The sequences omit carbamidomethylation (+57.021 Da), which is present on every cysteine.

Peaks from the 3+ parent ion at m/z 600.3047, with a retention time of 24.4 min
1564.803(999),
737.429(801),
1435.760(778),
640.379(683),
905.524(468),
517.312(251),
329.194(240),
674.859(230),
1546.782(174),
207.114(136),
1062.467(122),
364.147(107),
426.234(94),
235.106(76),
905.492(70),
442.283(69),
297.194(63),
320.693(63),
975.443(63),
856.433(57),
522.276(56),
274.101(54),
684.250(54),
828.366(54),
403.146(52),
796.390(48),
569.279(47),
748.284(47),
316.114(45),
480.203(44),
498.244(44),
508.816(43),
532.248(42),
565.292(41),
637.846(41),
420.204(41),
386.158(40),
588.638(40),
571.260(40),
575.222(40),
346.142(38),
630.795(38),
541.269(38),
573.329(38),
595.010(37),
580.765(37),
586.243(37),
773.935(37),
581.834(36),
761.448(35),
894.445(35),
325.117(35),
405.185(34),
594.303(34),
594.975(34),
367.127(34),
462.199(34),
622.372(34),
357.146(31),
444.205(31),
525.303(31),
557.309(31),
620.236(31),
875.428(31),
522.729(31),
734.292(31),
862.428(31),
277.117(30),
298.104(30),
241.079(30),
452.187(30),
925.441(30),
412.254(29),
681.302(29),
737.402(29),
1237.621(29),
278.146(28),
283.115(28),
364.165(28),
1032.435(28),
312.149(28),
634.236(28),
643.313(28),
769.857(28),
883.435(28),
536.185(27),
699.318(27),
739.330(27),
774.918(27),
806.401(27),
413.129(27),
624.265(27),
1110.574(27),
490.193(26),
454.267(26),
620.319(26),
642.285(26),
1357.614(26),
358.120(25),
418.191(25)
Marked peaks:
* 207.11 = a2
* 235.11 = b2
* 274.10 = ESG internal
* 277.12 = FE internal
* 297.19 = KPA internal
* 298.10 = GEE-18 internal
* 316.11 = GEE internal
* 320.69 = y6(2+)
* 329.19 = y3
* 346.14 = b3-18
* 364.15 = b3
* 403.15 = ESGE internal
* 426.23 = EKPA internal
* 442.28 = y4
* 490.19 = b5-18
* 517.31 = y10(2+)
* 522.73 = b10-18(2+)
* 571.26 = b11-18(2+)
* 573.33 = y11-17(2+)
* 581.83 = y11(2+)
* 594.30 = precursor-18(3+)
* 622.37 = y6-18
* 637.85 = y12-17(2+)
* 640.38 = y6
* 674.86 = y13(2+)
* 737.43 = y7
* 748.28 = b7-18
* 856.43 = y16(2+)
* 905.52 = y9
* 1062.47 = b10
* 1357.61 = b13
* 1435.76 = y14
* 1546.78 = y15-18
* 1564.80 = y15
Plausible peptides:
- SFESGEEKPAPPTIPGR	99%
Modified residues: none
Calculated monoisotopic mass: 1797.8897 Da
Precursor error: +1.4 ppm
Matched intensity: 72%
Source protein: Uncharacterized protein (BruAb1_0339, Q57F45)
Organism: Brucella abortus
Measured neutral mass: 1797.892 Da

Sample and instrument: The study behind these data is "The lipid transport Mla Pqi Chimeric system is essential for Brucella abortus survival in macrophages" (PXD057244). Sample source (organism): Brucella abortus. The sample: material: cell lysate; extract: Strep-tag affinity pull-down of MpcA (MagStrep XT beads). Proteins were proteolysed with trypsin. These spectra were measured on timsTOF Pro.